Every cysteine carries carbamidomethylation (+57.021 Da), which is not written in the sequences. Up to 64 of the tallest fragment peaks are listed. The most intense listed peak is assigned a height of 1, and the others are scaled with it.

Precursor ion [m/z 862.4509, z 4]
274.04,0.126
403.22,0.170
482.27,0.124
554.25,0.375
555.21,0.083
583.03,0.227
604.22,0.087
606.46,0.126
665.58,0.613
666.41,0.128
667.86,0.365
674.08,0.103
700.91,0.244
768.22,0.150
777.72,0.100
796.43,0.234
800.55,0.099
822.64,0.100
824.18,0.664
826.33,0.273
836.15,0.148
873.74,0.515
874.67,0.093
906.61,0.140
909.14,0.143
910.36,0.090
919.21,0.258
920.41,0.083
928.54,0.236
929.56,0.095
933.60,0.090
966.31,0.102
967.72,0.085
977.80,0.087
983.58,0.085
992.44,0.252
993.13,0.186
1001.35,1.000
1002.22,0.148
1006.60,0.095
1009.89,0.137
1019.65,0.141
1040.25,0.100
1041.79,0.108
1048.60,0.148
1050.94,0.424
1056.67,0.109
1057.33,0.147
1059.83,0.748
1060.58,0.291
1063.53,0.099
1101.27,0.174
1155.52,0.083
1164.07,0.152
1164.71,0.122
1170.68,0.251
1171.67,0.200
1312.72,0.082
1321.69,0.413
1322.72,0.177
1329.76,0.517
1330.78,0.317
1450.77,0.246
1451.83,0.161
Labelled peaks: 604.22 y5 | 919.21 y7 | 1048.60 y8 | 1329.76 y11 | 665.58 y11++ | 824.18 b17++ | 873.74 b18++ | 909.14 b19++ | 606.46 b19+++ | 1009.89 b21++ | 1059.83 b22++ | 800.55 b25+++ | 1312.72 y11-NH3 | 796.43 b8-H2O | 1330.78 y11 isotope
Possible peptides: {"TAVIKN(+0.98)GELHVQAGGGIVADSVPALEWEETINK": 0.60, "TAVIKNGELHVQ(+0.98)AGGGIVADSVPALEWEETINK": 0.10}
The site of the modification is ambiguous.
Measured neutral mass: 3445.774 Da

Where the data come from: The digest was prepared with trypsin. MS2 resolution: low (0.5 m/z tolerance).